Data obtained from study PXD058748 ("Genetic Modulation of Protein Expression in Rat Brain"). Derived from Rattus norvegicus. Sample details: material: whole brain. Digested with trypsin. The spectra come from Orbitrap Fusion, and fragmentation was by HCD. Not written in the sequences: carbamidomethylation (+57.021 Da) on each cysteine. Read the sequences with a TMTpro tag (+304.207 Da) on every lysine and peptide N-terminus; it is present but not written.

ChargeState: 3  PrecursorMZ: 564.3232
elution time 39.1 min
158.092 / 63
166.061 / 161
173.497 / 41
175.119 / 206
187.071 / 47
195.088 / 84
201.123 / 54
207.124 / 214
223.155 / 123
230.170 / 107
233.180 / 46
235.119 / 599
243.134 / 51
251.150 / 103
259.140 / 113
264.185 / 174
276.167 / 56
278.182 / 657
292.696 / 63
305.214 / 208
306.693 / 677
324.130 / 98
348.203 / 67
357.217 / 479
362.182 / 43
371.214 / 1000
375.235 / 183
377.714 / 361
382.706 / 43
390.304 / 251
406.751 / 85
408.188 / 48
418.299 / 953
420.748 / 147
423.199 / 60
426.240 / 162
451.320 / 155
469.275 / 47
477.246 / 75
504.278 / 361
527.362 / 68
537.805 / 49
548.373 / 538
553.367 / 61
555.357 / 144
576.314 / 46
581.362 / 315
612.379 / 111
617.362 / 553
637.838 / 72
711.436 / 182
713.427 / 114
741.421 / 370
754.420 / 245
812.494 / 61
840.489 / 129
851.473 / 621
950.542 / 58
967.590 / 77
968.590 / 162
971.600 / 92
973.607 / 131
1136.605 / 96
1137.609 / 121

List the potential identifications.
{"LHGEVPHIEVTR": "99%"}

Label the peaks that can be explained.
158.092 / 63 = y1-NH3
166.061 / 161 = ?
173.497 / 41 = ?
175.119 / 206 = y1
187.071 / 47 = GE internal
195.088 / 84 = HG internal
201.123 / 54 = VT internal
207.124 / 214 = PH-CO internal
223.155 / 123 = HI-CO internal
230.170 / 107 = ?
233.180 / 46 = ?
235.119 / 599 = PH internal
243.134 / 51 = IE internal
251.150 / 103 = HI internal
259.140 / 113 = y2-NH3
264.185 / 174 = ?
276.167 / 56 = y2
278.182 / 657 = b2^2
292.696 / 63 = ?
305.214 / 208 = tag ion
306.693 / 677 = b3^2
324.130 / 98 = HGE internal
348.203 / 67 = PHI internal
357.217 / 479 = ?
362.182 / 43 = ?
371.214 / 1000 = b4^2
375.235 / 183 = y3
377.714 / 361 = y6^2
382.706 / 43 = ?
390.304 / 251 = a1
406.751 / 85 = ?
408.188 / 48 = ?
418.299 / 953 = b1
420.748 / 147 = b5^2
423.199 / 60 = HGEV internal
426.240 / 162 = y7^2
451.320 / 155 = ?
469.275 / 47 = b6^2
477.246 / 75 = PHIE internal
504.278 / 361 = y4
527.362 / 68 = a2
537.805 / 49 = b7^2
548.373 / 538 = ?
553.367 / 61 = ?
555.357 / 144 = b2
576.314 / 46 = PHIEV internal
581.362 / 315 = ?
612.379 / 111 = b3
617.362 / 553 = y5
637.838 / 72 = ?
711.436 / 182 = ?
713.427 / 114 = a4
741.421 / 370 = b4
754.420 / 245 = y6
812.494 / 61 = a5
840.489 / 129 = b5
851.473 / 621 = y7
950.542 / 58 = y8
967.590 / 77 = ?
968.590 / 162 = ?
971.600 / 92 = ?
973.607 / 131 = ?
1136.605 / 96 = y10
1137.609 / 121 = y10 M+1

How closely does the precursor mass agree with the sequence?
Using the theoretical m/z of 564.3235, one obtains an error of -0.5 ppm.

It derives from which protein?
RAB11-binding protein RELCH (Relch, A0A8I5ZRA1), residues 785 to 796.